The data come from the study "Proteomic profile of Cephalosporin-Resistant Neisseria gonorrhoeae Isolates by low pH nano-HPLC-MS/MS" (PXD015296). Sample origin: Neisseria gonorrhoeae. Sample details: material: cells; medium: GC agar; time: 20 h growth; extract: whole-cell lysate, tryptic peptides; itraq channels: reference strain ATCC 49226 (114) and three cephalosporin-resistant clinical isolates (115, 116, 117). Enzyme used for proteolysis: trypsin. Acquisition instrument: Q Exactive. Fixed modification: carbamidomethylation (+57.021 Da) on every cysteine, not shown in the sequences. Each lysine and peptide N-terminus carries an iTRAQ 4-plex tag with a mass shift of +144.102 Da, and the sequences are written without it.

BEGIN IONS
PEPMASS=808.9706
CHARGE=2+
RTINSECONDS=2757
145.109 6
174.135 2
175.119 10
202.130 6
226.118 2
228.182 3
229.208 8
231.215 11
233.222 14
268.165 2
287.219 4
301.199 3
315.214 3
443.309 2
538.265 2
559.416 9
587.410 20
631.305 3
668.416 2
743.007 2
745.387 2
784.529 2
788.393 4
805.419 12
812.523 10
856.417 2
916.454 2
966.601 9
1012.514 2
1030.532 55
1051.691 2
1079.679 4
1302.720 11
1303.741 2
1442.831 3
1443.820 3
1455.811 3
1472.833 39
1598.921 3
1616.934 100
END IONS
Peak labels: 175.119 y1, 538.265 y4, 805.419 y7, 1030.532 y9, 1302.720 y10, 202.130 b1, 315.214 b2, 587.410 b3, 812.523 b5, 966.601 b7, 1079.679 b8, 1442.831 b11, 788.393 y7-NH3, 916.454 y8-NH3, 1012.514 y9-H2O, 174.135 a1, 287.219 a2, 559.416 a3, 784.529 a5, 1051.691 a8, 1616.934 prec, 226.118 int. PQ, 268.165 int. PGI, 631.305 int. PGIFTD, 145.109 cleaved tag
Peptide matches: {"GIKPQPGIFTDR": "very strong"}
Formula: C68[13C]6H121N19[15N]2O19 | Theoretical neutral mass: 1615.9290 Da | Precursor error: -1.4 ppm | Intensity explained: 74% | Bonds covered: 7 of 11 | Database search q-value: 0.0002 | Order taken from the database: P4-Q5, P6-G7, F9-D11